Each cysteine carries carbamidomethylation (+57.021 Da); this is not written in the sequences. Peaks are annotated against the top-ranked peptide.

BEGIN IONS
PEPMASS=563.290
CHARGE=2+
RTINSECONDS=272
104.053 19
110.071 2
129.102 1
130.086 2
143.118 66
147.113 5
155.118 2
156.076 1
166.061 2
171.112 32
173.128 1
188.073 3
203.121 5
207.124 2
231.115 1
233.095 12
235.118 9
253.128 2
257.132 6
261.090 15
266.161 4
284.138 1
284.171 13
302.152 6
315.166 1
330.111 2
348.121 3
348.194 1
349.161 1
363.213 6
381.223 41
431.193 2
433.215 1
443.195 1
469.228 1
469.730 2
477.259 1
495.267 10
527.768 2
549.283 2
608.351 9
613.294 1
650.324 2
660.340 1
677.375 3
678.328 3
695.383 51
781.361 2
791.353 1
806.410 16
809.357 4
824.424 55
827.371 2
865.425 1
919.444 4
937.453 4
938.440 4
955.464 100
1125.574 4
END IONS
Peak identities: 955.464: y8; 143.118: a2; 824.424: y7; 695.383: y6; 381.223: y3; 171.112: b2; 104.053: M immonium; 806.410: y7-18; 261.090: ME internal; 284.171: y2; 233.095: ME-28 internal; 495.267: y4; 608.351: y5; 235.118: PH internal; 302.152: b3; 363.213: y3-18; 203.121: VM-28 internal; 147.113: y1; 1125.574: p; 938.440: y8-17; 266.161: y2-18; 937.453: y8-18; 348.121: MES internal; 677.375: y6-18; 207.124: PH-28 internal; 130.086: y1-17; 527.768: y9^2+; 330.111: MES-18 internal; 110.071: H immonium; 431.193: b4; 129.102: y1-18; 315.166: SIN internal; 469.228: y8-18^2+; 231.115: VM internal; 349.161: NPH internal; 477.259: y4-18; 613.294: b6-18; 348.194: y6^2+
Candidate sequences:
1. AVMESINPHK, 99%
Modifications: none
Calculated mass: 1124.5648 Da
Bond coverage: 9 of 9
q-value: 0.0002
Precursor neutral mass: 1124.565 Da

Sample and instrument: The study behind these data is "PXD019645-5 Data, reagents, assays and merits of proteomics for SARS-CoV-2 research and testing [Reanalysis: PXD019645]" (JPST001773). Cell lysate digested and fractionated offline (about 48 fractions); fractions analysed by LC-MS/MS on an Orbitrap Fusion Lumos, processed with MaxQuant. Digestion protease: trypsin. Instrument = Orbitrap Fusion Lumos.